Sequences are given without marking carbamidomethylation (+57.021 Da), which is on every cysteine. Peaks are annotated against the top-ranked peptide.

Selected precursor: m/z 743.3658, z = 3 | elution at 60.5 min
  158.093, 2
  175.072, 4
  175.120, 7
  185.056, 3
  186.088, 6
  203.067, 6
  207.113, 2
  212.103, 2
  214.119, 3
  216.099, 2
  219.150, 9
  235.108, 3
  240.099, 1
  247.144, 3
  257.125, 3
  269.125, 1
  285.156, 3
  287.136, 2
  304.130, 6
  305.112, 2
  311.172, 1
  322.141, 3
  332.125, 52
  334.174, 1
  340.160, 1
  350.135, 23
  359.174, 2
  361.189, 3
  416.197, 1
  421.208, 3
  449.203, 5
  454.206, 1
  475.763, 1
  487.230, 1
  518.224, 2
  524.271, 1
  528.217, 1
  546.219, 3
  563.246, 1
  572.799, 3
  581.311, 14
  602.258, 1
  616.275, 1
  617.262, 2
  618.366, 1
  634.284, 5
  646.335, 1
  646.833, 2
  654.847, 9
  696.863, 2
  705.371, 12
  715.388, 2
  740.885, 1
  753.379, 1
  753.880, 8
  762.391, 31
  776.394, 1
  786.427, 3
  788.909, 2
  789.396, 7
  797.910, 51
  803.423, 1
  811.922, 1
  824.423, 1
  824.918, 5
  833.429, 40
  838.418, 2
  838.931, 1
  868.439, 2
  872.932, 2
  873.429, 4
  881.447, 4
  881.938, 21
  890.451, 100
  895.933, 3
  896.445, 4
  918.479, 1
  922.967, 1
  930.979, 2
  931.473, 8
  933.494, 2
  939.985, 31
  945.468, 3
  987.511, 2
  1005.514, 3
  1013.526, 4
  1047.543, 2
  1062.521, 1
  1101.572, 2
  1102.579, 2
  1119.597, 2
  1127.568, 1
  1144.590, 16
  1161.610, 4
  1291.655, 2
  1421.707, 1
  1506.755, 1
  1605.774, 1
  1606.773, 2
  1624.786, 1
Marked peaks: 158.093 -> y1-NH3, 175.072 -> a2, 175.120 -> y1, 185.056 -> b2-H2O, 186.088 -> NA internal, 203.067 -> b2, 207.113 -> SF-CO internal, 212.103 -> PN internal, 214.119 -> VN internal, 216.099 -> NT internal, 219.150 -> FV-CO internal, 235.108 -> SF internal, 247.144 -> FV internal, 257.125 -> NAA internal, 269.125 -> ANT-H2O internal, 285.156 -> VNA internal, 287.136 -> ANT internal, 322.141 -> a3, 332.125 -> b3-H2O, 334.174 -> SFV internal, 350.135 -> b3, 359.174 -> FPN internal, 361.189 -> FVN internal, 421.208 -> a4, 449.203 -> b4, 475.763 -> y8^2, 524.271 -> y9-NH3^2, 546.219 -> b5-NH3, 563.246 -> b5, 572.799 -> y10-NH3^2, 581.311 -> y10^2, 616.275 -> b6-H2O, 617.262 -> b6-NH3, 618.366 -> y5, 634.284 -> b6, 646.335 -> y11-NH3^2, 646.833 -> y11-NH3^2 isotope, 654.847 -> y11^2, 696.863 -> y12-NH3^2, 705.371 -> y12^2, 715.388 -> y6-NH3, 753.379 -> y13-H2O^2, 753.880 -> y13-NH3^2, 762.391 -> y13^2, 786.427 -> y7-NH3, 788.909 -> y14-H2O^2, 789.396 -> y14-NH3^2, 797.910 -> y14^2, 824.423 -> y15-H2O^2, 824.918 -> y15-NH3^2, 833.429 -> y15^2, 881.447 -> y16-H2O^2, 881.938 -> y16-NH3^2, 890.451 -> y16^2, 930.979 -> y17-H2O^2, 931.473 -> y17-NH3^2, 933.494 -> y8-NH3, 939.985 -> y17^2, 1013.526 -> y18^2, 1047.543 -> y9-NH3, 1144.590 -> y10-NH3, 1161.610 -> y10, 1291.655 -> y11-NH3, 1506.755 -> y13-NH3
Potential peptides: {"DSFVNAANTFPNFANSVTRR": "99%"}
Calculated mass: 2227.0770 Da; Error: -0.7 ppm; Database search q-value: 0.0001; Source protein: Endochitinase At2g43590 (At2g43590, O24658); Neutral mass: 2227.076 Da

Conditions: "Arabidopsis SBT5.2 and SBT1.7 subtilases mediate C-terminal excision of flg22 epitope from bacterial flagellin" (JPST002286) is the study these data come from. Apoplastic fluid or o-chlorophenol-extracted culture medium proteins (or gel pieces) reduced with TCEP, alkylated, Lys-C/trypsin digested, C18 desalted; flagellin digests extracted without trypsin. Nano-LC C18, Q Exactive DDA, HCD top10. Sample details: organism: Arabidopsis thaliana; strain: Columbia; material: submerged culture medium; genotype: wild type; medium: B5 liquid medium with 1% sucrose; extract: Lys-C/trypsin digest. Protease: trypsin. Setup: Q Exactive, HCD.